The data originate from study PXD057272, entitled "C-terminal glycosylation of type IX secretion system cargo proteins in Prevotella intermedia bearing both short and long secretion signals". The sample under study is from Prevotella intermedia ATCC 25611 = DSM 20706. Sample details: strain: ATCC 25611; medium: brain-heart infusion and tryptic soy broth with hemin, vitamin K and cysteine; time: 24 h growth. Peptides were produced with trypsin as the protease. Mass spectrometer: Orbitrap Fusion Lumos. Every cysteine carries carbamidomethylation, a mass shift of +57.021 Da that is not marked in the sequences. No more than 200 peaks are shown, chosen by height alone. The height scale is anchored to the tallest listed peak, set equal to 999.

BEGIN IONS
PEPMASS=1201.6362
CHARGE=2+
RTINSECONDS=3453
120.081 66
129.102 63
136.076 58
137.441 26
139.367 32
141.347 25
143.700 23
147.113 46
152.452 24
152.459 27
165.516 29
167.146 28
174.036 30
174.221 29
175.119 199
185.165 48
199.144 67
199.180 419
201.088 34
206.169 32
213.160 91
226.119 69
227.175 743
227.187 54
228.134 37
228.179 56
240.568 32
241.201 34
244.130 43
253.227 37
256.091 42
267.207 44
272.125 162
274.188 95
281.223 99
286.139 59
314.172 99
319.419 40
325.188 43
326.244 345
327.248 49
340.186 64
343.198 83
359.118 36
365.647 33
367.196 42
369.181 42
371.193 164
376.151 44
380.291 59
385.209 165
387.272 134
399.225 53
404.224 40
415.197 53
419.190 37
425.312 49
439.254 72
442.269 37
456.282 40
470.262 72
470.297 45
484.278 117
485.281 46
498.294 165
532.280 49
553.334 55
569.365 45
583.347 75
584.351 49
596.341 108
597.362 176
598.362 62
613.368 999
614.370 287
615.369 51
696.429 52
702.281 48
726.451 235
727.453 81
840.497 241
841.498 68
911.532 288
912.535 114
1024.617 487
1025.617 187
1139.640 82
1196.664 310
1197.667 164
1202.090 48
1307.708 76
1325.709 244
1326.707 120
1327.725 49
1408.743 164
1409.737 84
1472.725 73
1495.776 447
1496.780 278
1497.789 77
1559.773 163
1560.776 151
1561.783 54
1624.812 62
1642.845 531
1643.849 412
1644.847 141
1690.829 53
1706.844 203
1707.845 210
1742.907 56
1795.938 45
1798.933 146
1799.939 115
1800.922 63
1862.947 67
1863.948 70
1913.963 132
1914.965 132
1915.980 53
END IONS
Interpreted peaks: y5 at 613.368, b2 at 227.175, y15-CH4SO at 1642.845, y9 at 1024.617, y14-CH4SO at 1495.776, a2 at 199.180, y15-CH4SO 13C at 1643.849, b3 at 326.244, y11 at 1196.664, y8 at 911.532, y5 13C at 614.370, y14-CH4SO 13C at 1496.780, y12 at 1325.709, y7 at 840.497, y6 at 726.451, y15 13C at 1707.845, y15 at 1706.844, y1 at 175.119, y9 13C at 1025.617, b6 at 597.362, y11 13C at 1197.667, int VVDG at 371.193, y13-CH4SO at 1408.743, y14 at 1559.773, int VDG at 272.125, y14 13C at 1560.776, y17-CH4SO at 1798.933, y15-CH4SO 13C2 at 1644.847, y3 at 387.272, y18-CH4SO at 1913.963, y18-CH4SO 13C at 1914.965, y12 13C at 1326.707, y17-CH4SO 13C at 1799.939, y8 13C at 912.535, y5-NH3 at 596.341, int VVD at 314.172, y2 at 274.188, int IV at 213.160, y13-CH4SO 13C at 1409.737, y10 at 1139.640, y6 13C at 727.453, y14-CH4SO 13C2 at 1497.789, y12-H2O at 1307.708, int PEIV at 439.254, y17 13C at 1863.948, y7 13C at 841.498, y17 at 1862.947, int VV at 199.144, immonium F at 120.081, int LPE at 340.186, b6 13C at 598.362, int GDL at 286.139, b2 13C at 228.179, y14 13C2 at 1561.783, y18-CH4SO 13C2 at 1915.980, b7 at 696.429, y5 13C2 at 615.369, b4 at 425.312, b3 13C at 327.248, int IV-CO at 185.165, a6 at 569.365, int NLP at 325.188, int NL at 228.134, int DGVF at 419.190
Possible peptides:
1) LIVVDGVFSM[Oxidation]EGDLANLPEIVR: high
Modified residues: oxidation on M10 | Mass error: +0.6 ppm | Share of listed intensity explained: 79% | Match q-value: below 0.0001 | Precursor neutral mass: 2401.258 Da